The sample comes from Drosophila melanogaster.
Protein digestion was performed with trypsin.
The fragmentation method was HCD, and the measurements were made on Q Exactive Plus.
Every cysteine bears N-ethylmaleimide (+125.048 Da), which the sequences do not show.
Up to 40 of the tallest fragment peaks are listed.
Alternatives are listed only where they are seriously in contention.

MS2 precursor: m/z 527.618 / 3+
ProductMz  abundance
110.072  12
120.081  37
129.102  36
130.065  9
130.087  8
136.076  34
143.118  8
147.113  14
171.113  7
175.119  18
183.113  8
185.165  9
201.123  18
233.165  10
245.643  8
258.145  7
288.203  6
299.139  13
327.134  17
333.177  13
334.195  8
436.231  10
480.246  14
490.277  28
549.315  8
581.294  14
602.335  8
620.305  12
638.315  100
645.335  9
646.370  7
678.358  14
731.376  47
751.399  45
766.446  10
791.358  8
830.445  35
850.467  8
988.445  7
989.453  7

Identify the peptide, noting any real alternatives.
1. LKAM(+15.99)AAEVIGTFGEK	99%

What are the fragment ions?
immonium F 120.081 | y1-H2O 129.102 | y1-NH3 130.087 | int IG-CO 143.118 | y1 147.113 | int IG 171.113 | y2-H2O 258.145 | y3 333.177 | y4 480.246 | y5 581.294 | b6 602.335 | y6-H2O 620.305 | y6 638.315 | b7 731.376 | y7 751.399 | b8-CH4SO 766.446 | b8 830.445 | y8 850.467

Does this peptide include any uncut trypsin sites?
1, on the C-terminal side of K2.

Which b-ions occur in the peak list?
b6, b7 and b8.